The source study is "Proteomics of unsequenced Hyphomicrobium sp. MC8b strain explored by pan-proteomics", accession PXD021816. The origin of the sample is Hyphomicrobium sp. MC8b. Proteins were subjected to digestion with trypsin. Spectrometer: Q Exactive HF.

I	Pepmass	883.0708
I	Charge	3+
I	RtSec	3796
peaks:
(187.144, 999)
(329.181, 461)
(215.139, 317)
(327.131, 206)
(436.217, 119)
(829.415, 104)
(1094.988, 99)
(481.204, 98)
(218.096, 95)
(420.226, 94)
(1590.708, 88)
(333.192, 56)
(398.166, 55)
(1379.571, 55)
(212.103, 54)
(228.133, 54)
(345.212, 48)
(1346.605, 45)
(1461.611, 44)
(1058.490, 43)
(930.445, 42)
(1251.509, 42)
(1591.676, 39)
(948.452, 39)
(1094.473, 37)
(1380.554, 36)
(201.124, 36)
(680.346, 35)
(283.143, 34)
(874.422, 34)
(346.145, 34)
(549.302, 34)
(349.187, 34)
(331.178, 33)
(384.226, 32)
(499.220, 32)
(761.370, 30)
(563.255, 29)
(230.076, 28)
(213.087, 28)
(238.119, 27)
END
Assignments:
333.192,y2 +WK
420.226,y3 +S
680.346,y5 +M(+15.99)L
930.445,y7 +SY
1058.490,y8 +Q
1346.605,y10 +C(+57.02)K
1590.708,y12 +ED
1094.473,y18(2+)
215.139,b2 +TI
329.181,b3 +N
1461.611,b13
187.144,a2
201.124,TV internal
212.103,PN internal
228.133,IN internal
230.076,ND internal
327.131,PND internal
398.166,PNDA internal
Ranked matches: {"TINMPNDATVEDC(+57.02)KQSYM(+15.99)LSWK": "likely", "TINMPNDATVEDC(+57.02)KQSYMLSW(+15.99)K": "long shot"}
Too few site-determining ions to place the modification firmly.
Neutral mass: 2646.191 Da